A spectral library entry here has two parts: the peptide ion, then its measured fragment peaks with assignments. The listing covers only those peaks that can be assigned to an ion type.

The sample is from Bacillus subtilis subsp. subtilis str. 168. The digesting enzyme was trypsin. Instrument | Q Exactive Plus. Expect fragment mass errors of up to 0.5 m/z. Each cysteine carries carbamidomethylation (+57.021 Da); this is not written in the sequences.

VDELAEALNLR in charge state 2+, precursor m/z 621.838
mz = 1068.55, rel_int = 14, ann = b10
mz = 1028.63, rel_int = 9, ann = y9
mz = 955.34, rel_int = 24, ann = b9
mz = 899.64, rel_int = 17, ann = y8
mz = 841.33, rel_int = 51, ann = b8
mz = 823.42, rel_int = 13, ann = b8-H2O
mz = 786.59, rel_int = 100, ann = y7
mz = 728.19, rel_int = 32, ann = b7
mz = 715.53, rel_int = 88, ann = y6
mz = 710.32, rel_int = 7, ann = b7-H2O
mz = 657.32, rel_int = 15, ann = b6
mz = 639.28, rel_int = 5, ann = b6-H2O
mz = 586.49, rel_int = 58, ann = y5
mz = 528.07, rel_int = 24, ann = b5
mz = 515.64, rel_int = 41, ann = y4
mz = 514.97, rel_int = 14, ann = y9²⁺
mz = 510.19, rel_int = 11, ann = b5-H2O
mz = 457.16, rel_int = 23, ann = b4
mz = 439.22, rel_int = 7, ann = b4-H2O
mz = 402.34, rel_int = 75, ann = y3
mz = 358.16, rel_int = 10, ann = y6²⁺
mz = 343.93, rel_int = 13, ann = b3
mz = 288.33, rel_int = 16, ann = y2
mz = 215.07, rel_int = 9, ann = b2
Chance of being right: 99%

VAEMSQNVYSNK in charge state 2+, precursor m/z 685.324
mz = 1200.65, rel_int = 7, ann = y10+i
mz = 1199.53, rel_int = 21, ann = y10
mz = 1181.53, rel_int = 6, ann = y10-H2O
mz = 1109.44, rel_int = 7, ann = b10
mz = 1070.59, rel_int = 39, ann = y9
mz = 1023.55, rel_int = 8, ann = b9+i
mz = 1022.50, rel_int = 49, ann = b9
mz = 1005.42, rel_int = 21, ann = b9-NH3
mz = 1004.66, rel_int = 15, ann = b9-H2O
mz = 940.51, rel_int = 19, ann = y8+i
mz = 939.51, rel_int = 88, ann = y8
mz = 922.62, rel_int = 7, ann = y8-NH3
mz = 860.32, rel_int = 10, ann = b8+i
mz = 859.31, rel_int = 51, ann = b8
mz = 852.48, rel_int = 27, ann = y7
mz = 842.41, rel_int = 21, ann = b8-NH3
mz = 841.26, rel_int = 15, ann = b8-H2O
mz = 760.31, rel_int = 13, ann = b7
mz = 743.43, rel_int = 7, ann = b7-NH3
mz = 725.47, rel_int = 7, ann = y6+i
mz = 724.41, rel_int = 53, ann = y6
mz = 646.25, rel_int = 16, ann = b6
mz = 635.81, rel_int = 13, ann = y11²⁺
mz = 627.00, rel_int = 9, ann = y11-H2O²⁺
mz = 610.46, rel_int = 18, ann = y5
mz = 600.46, rel_int = 40, ann = y10²⁺
mz = 591.51, rel_int = 18, ann = y10-H2O²⁺
mz = 512.31, rel_int = 10, ann = y4+i
mz = 511.32, rel_int = 100, ann = y4
mz = 493.32, rel_int = 7, ann = y4-H2O
mz = 431.15, rel_int = 8, ann = b4
mz = 348.16, rel_int = 52, ann = y3
mz = 300.26, rel_int = 11, ann = b3
mz = 261.17, rel_int = 9, ann = y2
Chance of being right: 99%

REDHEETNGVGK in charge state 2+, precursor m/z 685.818
mz = 1225.58, rel_int = 6, ann = b11+i
mz = 1224.46, rel_int = 12, ann = b11
mz = 1168.64, rel_int = 18, ann = b10+i
mz = 1167.54, rel_int = 42, ann = b10
mz = 1150.60, rel_int = 10, ann = b10-NH3
mz = 1149.49, rel_int = 6, ann = b10-H2O
mz = 1068.48, rel_int = 11, ann = b9
mz = 1011.52, rel_int = 14, ann = b8
mz = 971.47, rel_int = 21, ann = y9+i
mz = 970.47, rel_int = 54, ann = y9
mz = 953.45, rel_int = 7, ann = y9-NH3
mz = 879.37, rel_int = 11, ann = b7-H2O
mz = 797.44, rel_int = 9, ann = b6+i
mz = 796.37, rel_int = 34, ann = b6
mz = 704.47, rel_int = 7, ann = y7
mz = 650.33, rel_int = 10, ann = b5-NH3
mz = 613.06, rel_int = 20, ann = b11²⁺
mz = 584.32, rel_int = 11, ann = b10²⁺
mz = 575.41, rel_int = 22, ann = y6
mz = 538.25, rel_int = 25, ann = b4
mz = 535.01, rel_int = 100, ann = b9²⁺
mz = 520.46, rel_int = 8, ann = b4-H2O
mz = 506.38, rel_int = 16, ann = b8²⁺
mz = 474.39, rel_int = 7, ann = y5
mz = 457.28, rel_int = 11, ann = y5-NH3
mz = 402.26, rel_int = 11, ann = b3+i
mz = 401.20, rel_int = 73, ann = b3
mz = 384.28, rel_int = 12, ann = b3-NH3
mz = 383.25, rel_int = 6, ann = b3-H2O
mz = 303.34, rel_int = 6, ann = y3
mz = 286.33, rel_int = 9, ann = b2
Chance of being right: 99%

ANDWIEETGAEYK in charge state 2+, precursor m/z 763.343
mz = 1379.58, rel_int = 8, ann = b12
mz = 1340.65, rel_int = 11, ann = y11
mz = 1225.64, rel_int = 15, ann = y10
mz = 1198.45, rel_int = 6, ann = b11-H2O
mz = 1069.49, rel_int = 5, ann = b10-H2O
mz = 1040.59, rel_int = 7, ann = y9+i
mz = 1039.55, rel_int = 57, ann = y9
mz = 999.37, rel_int = 4, ann = b9-NH3
mz = 959.41, rel_int = 9, ann = b8
mz = 941.43, rel_int = 6, ann = b8-H2O
mz = 927.60, rel_int = 10, ann = y8+i
mz = 926.46, rel_int = 100, ann = y8
mz = 908.42, rel_int = 10, ann = y8-H2O
mz = 858.38, rel_int = 8, ann = b7
mz = 797.34, rel_int = 23, ann = y7
mz = 729.41, rel_int = 7, ann = b6
mz = 712.41, rel_int = 5, ann = b6-NH3
mz = 668.38, rel_int = 21, ann = y6
mz = 600.18, rel_int = 21, ann = b5
mz = 582.22, rel_int = 5, ann = b5-H2O
mz = 567.41, rel_int = 27, ann = y5
mz = 510.28, rel_int = 6, ann = y4
mz = 487.06, rel_int = 15, ann = b4
mz = 470.17, rel_int = 8, ann = b4-NH3
mz = 459.33, rel_int = 7, ann = a4
mz = 439.23, rel_int = 11, ann = y3
mz = 421.16, rel_int = 4, ann = y3-H2O
mz = 310.29, rel_int = 10, ann = y2
mz = 301.21, rel_int = 7, ann = b3
mz = 284.16, rel_int = 5, ann = b3-NH3
Chance of being right: 99%

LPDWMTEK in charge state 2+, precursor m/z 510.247
mz = 907.57, rel_int = 5, ann = y7+i
mz = 906.50, rel_int = 18, ann = y7
mz = 810.46, rel_int = 6, ann = y6+i
mz = 809.41, rel_int = 16, ann = y6
mz = 695.39, rel_int = 1, ann = y5+i
mz = 694.38, rel_int = 9, ann = y5
mz = 453.91, rel_int = 100, ann = y7²⁺
mz = 444.70, rel_int = 5, ann = y7-H2O²⁺
mz = 326.23, rel_int = 4, ann = b3
mz = 211.15, rel_int = 2, ann = b2
Chance of being right: 99%